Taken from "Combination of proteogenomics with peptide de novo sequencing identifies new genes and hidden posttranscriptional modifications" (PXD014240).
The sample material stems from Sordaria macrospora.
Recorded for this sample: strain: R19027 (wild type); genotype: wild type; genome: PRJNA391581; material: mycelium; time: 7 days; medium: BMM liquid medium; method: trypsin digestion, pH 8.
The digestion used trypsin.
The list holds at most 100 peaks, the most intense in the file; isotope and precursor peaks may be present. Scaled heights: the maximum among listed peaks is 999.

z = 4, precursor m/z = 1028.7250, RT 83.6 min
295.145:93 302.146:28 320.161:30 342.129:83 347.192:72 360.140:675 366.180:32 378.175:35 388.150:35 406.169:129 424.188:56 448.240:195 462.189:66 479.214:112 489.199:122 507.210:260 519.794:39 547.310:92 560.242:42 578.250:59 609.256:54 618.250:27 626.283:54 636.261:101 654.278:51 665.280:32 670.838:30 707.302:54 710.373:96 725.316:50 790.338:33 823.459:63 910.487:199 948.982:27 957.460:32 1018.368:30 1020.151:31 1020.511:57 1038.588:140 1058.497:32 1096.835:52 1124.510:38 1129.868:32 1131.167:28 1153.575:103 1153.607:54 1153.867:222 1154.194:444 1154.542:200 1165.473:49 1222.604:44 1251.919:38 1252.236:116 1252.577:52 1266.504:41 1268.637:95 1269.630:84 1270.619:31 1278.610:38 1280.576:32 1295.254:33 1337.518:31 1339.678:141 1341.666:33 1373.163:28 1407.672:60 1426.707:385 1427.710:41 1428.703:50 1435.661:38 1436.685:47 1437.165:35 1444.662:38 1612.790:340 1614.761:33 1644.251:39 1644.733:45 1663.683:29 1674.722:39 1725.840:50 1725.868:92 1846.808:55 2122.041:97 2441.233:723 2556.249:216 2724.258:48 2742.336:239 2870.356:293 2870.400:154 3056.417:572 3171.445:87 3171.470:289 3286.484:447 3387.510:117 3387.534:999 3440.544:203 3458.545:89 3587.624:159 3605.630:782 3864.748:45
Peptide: TEEFFATDDGEGAWDYRPEGILWSADDKSLYVTAEK [0.99]
Calculated mass: 4110.8647 Da; Mass error: +1.5 ppm; Share of listed intensity explained: 73%; Backbone bonds with an ion: 25 of 35; Protein match: Dipeptidyl-peptidase V (SMACR_04565, A0A8S9A5Q7); Position in protein: 350-385
Interpreted peaks:
295.145: FF internal
320.161: FAT internal
342.129: b3-H2O
347.192: y3
360.140: b3
366.180: FFA internal
424.188: EFF internal
448.240: y4
479.214: a4
489.199: b4-H2O
507.210: b4
519.794: y9^2+
547.310: y5
626.283: a5
636.261: b5-H2O
654.278: b5
707.302: b6-H2O
710.373: y6
725.316: b6
823.459: y7
910.487: y8
957.460: y25^3+
1038.588: y9
1129.868: y30^3+
1153.607: y10
1268.637: y11
1269.630: y11 13C
1278.610: y22^2+
1339.678: y12
1426.707: y13
1427.710: y13 13C
1428.703: y13 13C2
1612.790: y14
1725.868: y15
2122.041: y19
2441.233: y21
2556.249: y22
2742.336: y23
2870.400: y25
3056.417: y27
3171.470: y28
3286.484: y29
3387.534: y30
3440.544: y31-H2O
3458.545: y31
3587.624: y32-H2O
3605.630: y32
3864.748: y34-NH3